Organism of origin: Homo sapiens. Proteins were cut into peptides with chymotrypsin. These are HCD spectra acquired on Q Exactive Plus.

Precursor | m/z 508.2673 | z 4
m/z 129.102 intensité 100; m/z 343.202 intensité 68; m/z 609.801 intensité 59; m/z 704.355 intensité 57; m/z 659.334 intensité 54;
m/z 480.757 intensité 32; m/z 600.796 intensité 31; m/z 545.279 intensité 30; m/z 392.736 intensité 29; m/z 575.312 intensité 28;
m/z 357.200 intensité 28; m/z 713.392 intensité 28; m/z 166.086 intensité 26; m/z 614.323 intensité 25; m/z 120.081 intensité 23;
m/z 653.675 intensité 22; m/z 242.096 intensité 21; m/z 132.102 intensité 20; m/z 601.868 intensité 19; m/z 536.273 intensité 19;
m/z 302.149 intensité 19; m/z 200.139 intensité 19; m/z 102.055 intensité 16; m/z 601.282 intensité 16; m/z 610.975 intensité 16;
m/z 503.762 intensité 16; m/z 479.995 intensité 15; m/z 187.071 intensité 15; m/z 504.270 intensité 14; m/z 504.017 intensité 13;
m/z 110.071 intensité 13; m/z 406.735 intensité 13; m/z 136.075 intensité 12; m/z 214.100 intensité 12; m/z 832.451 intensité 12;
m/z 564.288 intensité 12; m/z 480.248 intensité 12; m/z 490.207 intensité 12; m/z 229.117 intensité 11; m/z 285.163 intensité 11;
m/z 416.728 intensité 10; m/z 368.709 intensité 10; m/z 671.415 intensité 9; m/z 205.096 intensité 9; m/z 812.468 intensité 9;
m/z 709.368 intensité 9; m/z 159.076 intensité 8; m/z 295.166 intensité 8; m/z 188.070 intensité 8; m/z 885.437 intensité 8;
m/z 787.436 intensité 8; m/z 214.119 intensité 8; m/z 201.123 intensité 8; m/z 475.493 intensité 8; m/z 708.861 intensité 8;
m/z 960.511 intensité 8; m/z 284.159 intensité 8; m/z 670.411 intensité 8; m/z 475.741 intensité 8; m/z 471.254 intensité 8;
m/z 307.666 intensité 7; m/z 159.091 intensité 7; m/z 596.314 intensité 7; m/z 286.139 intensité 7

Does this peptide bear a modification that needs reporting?
Negative.

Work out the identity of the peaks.
132.102 -> y1 +L, 575.312 -> y5, 704.355 -> y6 +E, 832.451 -> y7 +K, 416.728 -> y7++, 960.511 -> y9 +GA, 480.757 -> y9++, 545.279 -> y10++ +E, 609.801 -> y11++ +E, 659.334 -> y12++ +V, 708.861 -> y13++ +V, 610.975 -> y16+++ +REE, 653.675 -> y17+++ +K, 200.139 -> b2 +AK, 614.323 -> b5 +REE, 307.666 -> b5++, 713.392 -> b6 +V, 357.200 -> b6++, 812.468 -> b7 +V, 406.735 -> b7++, 471.254 -> b8++ +E, 564.288 -> b10++ +EG, 536.273 -> y10-H2O++, 600.796 -> y11-H2O++, 601.282 -> y11-NH3++, 596.314 -> b5-H2O, 503.762 -> p-H2O++++, 159.076 -> int(EG-CO), 187.071 -> int(EG), 201.123 -> int(EV-CO), 229.117 -> int(EV), 102.055 -> immonium E, 504.017 -> p-H2O++++ isotope, 504.270 -> p-H2O++++ 2nd isotope, 709.368 -> y13++ isotope

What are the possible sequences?
AKREEVVEEGAKEARSEL
ID confidence: 0.99
Also possible: none close

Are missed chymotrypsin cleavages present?
No, none.

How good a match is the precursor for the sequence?
Since the calculated m/z is 508.2683, the error works out to -1.9 ppm.